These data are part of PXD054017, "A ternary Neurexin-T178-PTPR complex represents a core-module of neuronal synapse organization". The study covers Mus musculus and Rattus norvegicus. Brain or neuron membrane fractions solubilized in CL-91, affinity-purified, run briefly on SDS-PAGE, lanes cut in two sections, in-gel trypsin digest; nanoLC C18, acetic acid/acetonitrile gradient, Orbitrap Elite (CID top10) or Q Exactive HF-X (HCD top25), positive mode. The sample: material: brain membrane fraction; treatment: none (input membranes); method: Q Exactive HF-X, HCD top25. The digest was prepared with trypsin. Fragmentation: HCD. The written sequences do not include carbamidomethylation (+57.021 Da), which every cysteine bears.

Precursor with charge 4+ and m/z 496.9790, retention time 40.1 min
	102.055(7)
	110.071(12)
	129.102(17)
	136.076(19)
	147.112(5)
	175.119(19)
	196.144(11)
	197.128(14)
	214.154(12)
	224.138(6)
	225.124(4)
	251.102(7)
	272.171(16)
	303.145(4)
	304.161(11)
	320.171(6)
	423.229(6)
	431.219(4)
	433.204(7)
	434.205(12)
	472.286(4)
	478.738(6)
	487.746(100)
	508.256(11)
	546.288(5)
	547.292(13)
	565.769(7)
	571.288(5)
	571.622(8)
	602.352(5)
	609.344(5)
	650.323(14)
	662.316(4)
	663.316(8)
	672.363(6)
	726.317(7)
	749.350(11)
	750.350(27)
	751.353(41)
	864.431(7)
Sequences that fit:
#1 YRYQDEDGPHDHSLPR (confidence 0.99)
Formula: C85H121N27O29
Theoretical neutral mass: 1983.8824 Da
Order not shown by the fragments: Y1-R2, Y3-D5, G8-P9, H10-D11, S13-L14
Labelled peaks:
175.12 y1
272.17 y2
472.29 y4
609.34 y5
431.22 y7^2+
508.26 y9^2+
565.77 y10^2+
320.17 b2
726.32 b5
303.15 b2-NH3
102.06 imm(E)
110.07 imm(H)
136.08 imm(Y)